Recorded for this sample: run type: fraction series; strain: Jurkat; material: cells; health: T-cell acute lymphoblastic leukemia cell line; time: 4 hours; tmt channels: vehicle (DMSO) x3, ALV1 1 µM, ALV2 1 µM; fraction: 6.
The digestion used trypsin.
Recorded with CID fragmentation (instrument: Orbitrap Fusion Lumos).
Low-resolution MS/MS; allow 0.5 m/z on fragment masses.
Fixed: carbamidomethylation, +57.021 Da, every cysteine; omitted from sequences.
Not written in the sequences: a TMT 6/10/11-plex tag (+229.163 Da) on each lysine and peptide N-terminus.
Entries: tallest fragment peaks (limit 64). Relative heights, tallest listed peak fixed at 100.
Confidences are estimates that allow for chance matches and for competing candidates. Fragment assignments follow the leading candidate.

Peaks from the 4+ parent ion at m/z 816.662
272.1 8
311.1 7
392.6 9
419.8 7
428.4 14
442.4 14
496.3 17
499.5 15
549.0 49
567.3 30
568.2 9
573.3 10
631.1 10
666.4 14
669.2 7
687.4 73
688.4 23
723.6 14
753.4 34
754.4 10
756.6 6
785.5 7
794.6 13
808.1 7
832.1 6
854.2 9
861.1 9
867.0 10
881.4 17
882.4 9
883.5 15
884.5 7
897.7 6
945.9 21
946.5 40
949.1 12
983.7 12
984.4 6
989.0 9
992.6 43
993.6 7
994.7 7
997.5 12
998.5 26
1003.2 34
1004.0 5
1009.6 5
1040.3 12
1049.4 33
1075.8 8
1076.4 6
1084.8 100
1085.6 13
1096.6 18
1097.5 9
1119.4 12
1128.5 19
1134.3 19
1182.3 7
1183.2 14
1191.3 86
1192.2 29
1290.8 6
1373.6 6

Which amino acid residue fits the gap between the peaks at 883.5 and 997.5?
Peak-to-peak difference 114.0; matches asparagine (N), residue mass 114.0.

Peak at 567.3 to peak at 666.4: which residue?
The two peaks differ by 99.1; this matches valine (V), residue mass 99.1.

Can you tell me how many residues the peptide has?
A total of 28 residues.

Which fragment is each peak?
{"y2": 272.1, "b6++": 442.4, "y4": 496.3, "b7++": 499.5, "y10++ or b8++": 549.0, "y5": 567.3, "y5 13C": 568.2, "b3": 573.3, "y18+++": 631.1, "y6": 666.4, "b4": 687.4, "b4 13C": 688.4, "y20+++": 723.6, "y7": 753.4, "y7 13C": 754.4, "y15++": 785.5, "y22+++": 794.6, "y8": 881.4, "y8 13C": 882.4, "b6": 883.5, "b6 13C": 884.5, "y18++": 945.9, "b15++": 949.1, "b16-H2O++": 983.7, "b16++": 992.6, "b7": 997.5, "b26+++": 998.5, "y19++": 1003.2, "y9": 1009.6, "b17++": 1049.4, "y20++ or b18++": 1084.8, "b8 or y10": 1096.6, "b19++": 1128.5, "y21++": 1134.3, "b20-H2O++": 1183.2, "y22++": 1191.3, "b22-H2O++": 1290.8, "b10": 1373.6}

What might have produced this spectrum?
TLENPVNVYNPSHSDSLASQQSVASHPR (0.99)

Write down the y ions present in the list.
y2, y4, y5, y6, y7, y8, y9, y15, y18, y19, y20, y21 and y22.

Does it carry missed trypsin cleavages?
Zero.

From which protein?
Protein transport protein Sec16A (SEC16A, O15027), residues 1001 to 1028.